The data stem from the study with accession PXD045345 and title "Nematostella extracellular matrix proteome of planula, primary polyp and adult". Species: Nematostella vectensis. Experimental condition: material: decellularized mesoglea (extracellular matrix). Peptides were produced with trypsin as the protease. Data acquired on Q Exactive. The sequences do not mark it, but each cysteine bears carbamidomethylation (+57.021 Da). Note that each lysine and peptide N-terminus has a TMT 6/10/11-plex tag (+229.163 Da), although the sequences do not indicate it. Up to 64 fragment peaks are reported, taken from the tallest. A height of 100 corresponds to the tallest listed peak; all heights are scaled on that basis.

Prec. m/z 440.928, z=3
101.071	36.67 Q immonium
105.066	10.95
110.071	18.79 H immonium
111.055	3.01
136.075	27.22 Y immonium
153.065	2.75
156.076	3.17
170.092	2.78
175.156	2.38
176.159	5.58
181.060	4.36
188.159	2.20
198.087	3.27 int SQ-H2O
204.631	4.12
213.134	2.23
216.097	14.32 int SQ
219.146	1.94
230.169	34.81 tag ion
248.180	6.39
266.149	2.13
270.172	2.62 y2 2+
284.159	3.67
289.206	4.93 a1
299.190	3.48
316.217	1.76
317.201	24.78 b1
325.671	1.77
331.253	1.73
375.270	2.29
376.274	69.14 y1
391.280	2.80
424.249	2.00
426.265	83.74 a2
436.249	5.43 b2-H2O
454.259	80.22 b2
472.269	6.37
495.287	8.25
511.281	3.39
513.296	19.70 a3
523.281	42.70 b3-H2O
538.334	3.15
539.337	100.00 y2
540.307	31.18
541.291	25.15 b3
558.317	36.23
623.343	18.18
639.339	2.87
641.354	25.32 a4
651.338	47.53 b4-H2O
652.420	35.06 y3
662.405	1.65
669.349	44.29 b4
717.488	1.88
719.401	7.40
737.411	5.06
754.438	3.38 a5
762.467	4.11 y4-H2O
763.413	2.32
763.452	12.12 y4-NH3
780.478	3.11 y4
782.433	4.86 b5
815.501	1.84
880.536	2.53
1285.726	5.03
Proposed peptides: {"SHSQLYK": "99%"}
Intensity explained: 79%
Cleavages seen: 6 of 6
Protein match: 2-hydroxyacyl-CoA lyase 2 (NEMVEDRAFT_v1g131401, A7STP8)
Protein's organism: Nematostella vectensis
Neutral mass: 1319.762 Da